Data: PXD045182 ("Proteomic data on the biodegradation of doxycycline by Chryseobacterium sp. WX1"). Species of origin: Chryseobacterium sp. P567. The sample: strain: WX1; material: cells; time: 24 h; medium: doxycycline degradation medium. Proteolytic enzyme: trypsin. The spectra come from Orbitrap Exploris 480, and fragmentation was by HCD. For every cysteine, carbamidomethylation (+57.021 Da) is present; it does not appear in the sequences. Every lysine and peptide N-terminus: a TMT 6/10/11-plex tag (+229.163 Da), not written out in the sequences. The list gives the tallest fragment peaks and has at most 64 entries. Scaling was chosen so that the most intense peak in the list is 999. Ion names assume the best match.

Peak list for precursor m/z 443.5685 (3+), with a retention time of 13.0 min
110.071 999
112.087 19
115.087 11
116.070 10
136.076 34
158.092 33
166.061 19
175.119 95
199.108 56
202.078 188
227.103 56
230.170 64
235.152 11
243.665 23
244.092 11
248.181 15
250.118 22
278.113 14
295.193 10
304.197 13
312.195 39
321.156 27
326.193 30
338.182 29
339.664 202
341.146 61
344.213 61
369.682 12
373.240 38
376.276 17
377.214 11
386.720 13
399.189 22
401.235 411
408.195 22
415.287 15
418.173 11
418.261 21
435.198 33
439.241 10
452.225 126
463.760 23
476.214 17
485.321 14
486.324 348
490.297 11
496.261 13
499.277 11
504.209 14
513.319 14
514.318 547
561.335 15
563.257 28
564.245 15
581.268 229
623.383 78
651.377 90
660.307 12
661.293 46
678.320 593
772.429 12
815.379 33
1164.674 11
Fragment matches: 110.07 [imm(H)]; 112.09 [imm(R-17)]; 136.08 [imm(Y)]; 158.09 [y1-17]; 175.12 [y1]; 199.11 [internal PE-28]; 227.10 [internal PE]; 230.17 [whole tag]; 244.09 [internal EN]; 250.12 [internal NY-28]; 278.11 [internal NY]; 321.16 [y2-17]; 326.19 [b4(2+)]; 338.18 [y2]; 339.66 [y5(2+)]; 341.15 [internal PEN]; 344.21 [b1]; 373.24 [a2]; 399.19 [y6-18(2+)]; 401.24 [b2]; 408.20 [y6(2+)]; 435.20 [y3-17]; 439.24 [b6(2+)]; 452.23 [y3]; 486.32 [a3]; 496.26 [b7(2+)]; 504.21 [internal PENY]; 514.32 [b3]; 563.26 [y4-18]; 564.25 [y4-17]; 581.27 [y4]; 623.38 [a4]; 651.38 [b4]; 660.31 [y5-18]; 661.29 [y5-17]; 678.32 [y5]; 815.38 [y6]
Likeliest peptide: NGIHPENYR 99%
Modifications: only the fixed ones | Elemental formula: C55[13C]4H90N17[15N]O17 | Precursor mass error: +0.1 ppm | Intensity explained: 89% | Bond coverage: 8 of 8 | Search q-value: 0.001 | Observed mass: 1327.684 Da